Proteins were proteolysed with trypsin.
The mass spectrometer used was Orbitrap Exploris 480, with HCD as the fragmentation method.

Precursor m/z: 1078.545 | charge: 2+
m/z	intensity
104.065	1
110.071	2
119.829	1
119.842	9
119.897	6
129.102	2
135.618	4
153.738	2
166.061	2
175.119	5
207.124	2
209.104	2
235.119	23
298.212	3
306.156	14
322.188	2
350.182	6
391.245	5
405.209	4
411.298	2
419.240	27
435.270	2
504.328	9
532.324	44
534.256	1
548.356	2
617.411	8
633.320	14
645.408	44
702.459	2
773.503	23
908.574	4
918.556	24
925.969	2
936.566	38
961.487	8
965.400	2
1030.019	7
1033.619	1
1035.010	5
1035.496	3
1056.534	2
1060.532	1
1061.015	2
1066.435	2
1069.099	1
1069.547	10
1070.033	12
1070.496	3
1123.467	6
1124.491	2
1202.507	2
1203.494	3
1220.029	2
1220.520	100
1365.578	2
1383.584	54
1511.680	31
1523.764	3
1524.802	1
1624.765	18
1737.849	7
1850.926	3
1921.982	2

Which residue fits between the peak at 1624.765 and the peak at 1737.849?
The step is 113.084; leucine or isoleucine (L/I) has residue mass 113.084 and matches it.

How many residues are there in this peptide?
19 residues long.

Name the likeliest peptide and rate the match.
PHALLLKYPGTNCDVETER
Est. probability: 0.99

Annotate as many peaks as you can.
110.071 = imm H; 175.119 = y(1); 207.124 = a(2); 209.104 = internal-HA; 235.119 = b(2); 298.212 = internal-ALL; 306.156 = b(3); 322.188 = internal-HAL; 391.245 = a(4); 405.209 = y(3); 411.298 = internal-ALLL; 419.240 = b(4); 435.270 = internal-HALL; 504.328 = a(5); 532.324 = b(5); 534.256 = y(4); 617.411 = a(6); 633.320 = y(5); 645.408 = b(6); 773.503 = b(7); 908.574 = a(8); 918.556 = b(8)-H2O; 925.969 = y(16)^2; 936.566 = b(8); 961.487 = y(17)^2; 965.400 = y(8); 1030.019 = y(18)^2; 1033.619 = b(9); 1069.547 = p-H2O^2; 1070.033 = p-NH3^2; 1123.467 = y(10); 1202.507 = y(11)-H2O; 1203.494 = y(11)-NH3; 1220.520 = y(11); 1365.578 = y(12)-H2O; 1383.584 = y(12); 1511.680 = y(13); 1523.764 = b(14); 1624.765 = y(14); 1737.849 = y(15); 1850.926 = y(16); 1921.982 = y(17)

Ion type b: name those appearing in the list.
b2, b3, b4, b5, b6, b7, b8, b9 and b14.

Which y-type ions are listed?
y1, y3, y4, y5, y8, y10, y11, y12, y13, y14, y15, y16, y17 and y18.

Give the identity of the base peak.
m/z 1220.520 is due to y(11), that is, the last 11 residues (PGTNCDVETER), charge 1+.